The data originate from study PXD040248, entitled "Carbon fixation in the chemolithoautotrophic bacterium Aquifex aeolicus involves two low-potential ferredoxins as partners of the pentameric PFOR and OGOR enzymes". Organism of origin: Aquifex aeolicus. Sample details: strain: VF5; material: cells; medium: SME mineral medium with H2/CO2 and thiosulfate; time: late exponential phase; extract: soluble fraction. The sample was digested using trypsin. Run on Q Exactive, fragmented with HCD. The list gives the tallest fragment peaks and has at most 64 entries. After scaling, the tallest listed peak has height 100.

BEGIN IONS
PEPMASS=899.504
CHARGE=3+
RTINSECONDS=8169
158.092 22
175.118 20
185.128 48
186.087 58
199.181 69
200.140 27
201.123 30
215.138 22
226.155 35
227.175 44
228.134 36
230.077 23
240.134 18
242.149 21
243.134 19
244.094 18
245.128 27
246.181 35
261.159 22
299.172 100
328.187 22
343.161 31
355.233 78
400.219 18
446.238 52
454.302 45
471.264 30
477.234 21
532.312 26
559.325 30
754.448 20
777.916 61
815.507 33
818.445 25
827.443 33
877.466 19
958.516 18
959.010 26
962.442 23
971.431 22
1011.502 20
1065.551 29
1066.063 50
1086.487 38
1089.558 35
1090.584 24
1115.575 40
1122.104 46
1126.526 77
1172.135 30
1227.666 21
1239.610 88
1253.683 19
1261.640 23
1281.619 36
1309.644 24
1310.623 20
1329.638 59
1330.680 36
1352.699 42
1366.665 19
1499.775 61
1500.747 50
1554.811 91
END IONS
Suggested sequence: LLQVIDVYVVPKPNLEEC(+71.04)VLDVK (speculative, 35%)
Observed mass: 2695.490 Da
Assignments:
199.18 → a2
227.18 → b2
246.18 → y2
328.19 → int. VID
355.23 → b3
454.30 → b4
477.23 → int. DVYV
777.92 → y13++
818.45 → y14-H2O++
827.44 → y14++
958.52 → y16++
959.01 → y16++ isotope
1065.55 → y18++
1122.10 → y19++
1554.81 → y13